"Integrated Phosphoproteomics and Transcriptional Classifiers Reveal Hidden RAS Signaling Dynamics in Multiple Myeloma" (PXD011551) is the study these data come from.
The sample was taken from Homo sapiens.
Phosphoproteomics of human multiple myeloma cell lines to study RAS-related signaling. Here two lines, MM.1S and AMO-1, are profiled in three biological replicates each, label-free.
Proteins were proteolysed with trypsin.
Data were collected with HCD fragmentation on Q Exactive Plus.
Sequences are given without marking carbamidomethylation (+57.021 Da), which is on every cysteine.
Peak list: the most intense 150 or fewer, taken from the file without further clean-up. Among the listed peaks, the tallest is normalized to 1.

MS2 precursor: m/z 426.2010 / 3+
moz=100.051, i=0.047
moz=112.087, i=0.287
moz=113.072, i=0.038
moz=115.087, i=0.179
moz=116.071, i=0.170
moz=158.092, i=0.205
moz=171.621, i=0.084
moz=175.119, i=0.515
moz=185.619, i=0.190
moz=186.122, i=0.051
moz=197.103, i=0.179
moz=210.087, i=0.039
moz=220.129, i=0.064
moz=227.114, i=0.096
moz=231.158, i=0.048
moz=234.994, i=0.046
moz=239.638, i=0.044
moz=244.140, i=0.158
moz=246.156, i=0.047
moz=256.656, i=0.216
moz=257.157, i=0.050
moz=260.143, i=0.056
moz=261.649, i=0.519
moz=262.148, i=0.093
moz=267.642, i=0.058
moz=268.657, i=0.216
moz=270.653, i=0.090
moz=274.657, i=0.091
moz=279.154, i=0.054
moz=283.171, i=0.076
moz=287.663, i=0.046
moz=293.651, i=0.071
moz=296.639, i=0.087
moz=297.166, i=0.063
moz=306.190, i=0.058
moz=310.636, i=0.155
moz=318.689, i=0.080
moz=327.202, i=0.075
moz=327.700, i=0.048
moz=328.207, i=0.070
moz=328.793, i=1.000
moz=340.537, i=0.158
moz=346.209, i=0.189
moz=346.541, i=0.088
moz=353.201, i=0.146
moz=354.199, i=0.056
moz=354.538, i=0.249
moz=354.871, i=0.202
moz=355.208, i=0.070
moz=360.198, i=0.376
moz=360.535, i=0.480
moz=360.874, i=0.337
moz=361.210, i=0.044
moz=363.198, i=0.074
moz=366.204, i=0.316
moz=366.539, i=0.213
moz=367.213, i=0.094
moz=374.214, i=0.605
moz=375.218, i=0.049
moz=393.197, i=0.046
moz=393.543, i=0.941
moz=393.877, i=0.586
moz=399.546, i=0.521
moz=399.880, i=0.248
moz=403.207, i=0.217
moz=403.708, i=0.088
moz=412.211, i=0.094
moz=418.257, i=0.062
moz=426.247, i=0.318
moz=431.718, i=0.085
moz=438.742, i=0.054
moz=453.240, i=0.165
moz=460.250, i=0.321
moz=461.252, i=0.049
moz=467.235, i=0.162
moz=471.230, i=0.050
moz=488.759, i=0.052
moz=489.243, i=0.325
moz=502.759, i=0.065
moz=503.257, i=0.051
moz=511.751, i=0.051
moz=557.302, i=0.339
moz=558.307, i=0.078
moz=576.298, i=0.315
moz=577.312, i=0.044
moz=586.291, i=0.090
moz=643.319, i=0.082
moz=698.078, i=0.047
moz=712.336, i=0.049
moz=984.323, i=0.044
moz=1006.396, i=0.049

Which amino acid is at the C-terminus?
Arginine, R.

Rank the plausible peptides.
* GRRPS(ph)GPDGAAR, 99%

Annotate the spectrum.
m/z 112.09: imm(R-NH3)
m/z 158.09: y1-NH3
m/z 175.12: y1
m/z 185.62: b3^2
m/z 186.12: b3^2 iso1
m/z 197.10: b2-NH3
m/z 246.16: y2
m/z 268.66: b5-H3PO4^2
m/z 293.65: y6^2
m/z 297.17: b6-H3PO4^2
m/z 353.20: b3-NH3
m/z 374.21: y4
m/z 375.22: y4 iso1
m/z 393.54: prec-H3PO4^3
m/z 393.88: prec-H3PO4^3 iso1
m/z 403.21: b8-H3PO4^2
m/z 403.71: b8-H3PO4^2 iso1
m/z 431.72: b9-H3PO4^2
m/z 467.24: b10-H3PO4^2
m/z 471.23: y5-H2O
m/z 489.24: y5
m/z 502.76: b11-H3PO4^2
m/z 503.26: b11-H3PO4^2 iso1
m/z 586.29: y6
m/z 643.32: y7
m/z 712.34: y8-H3PO4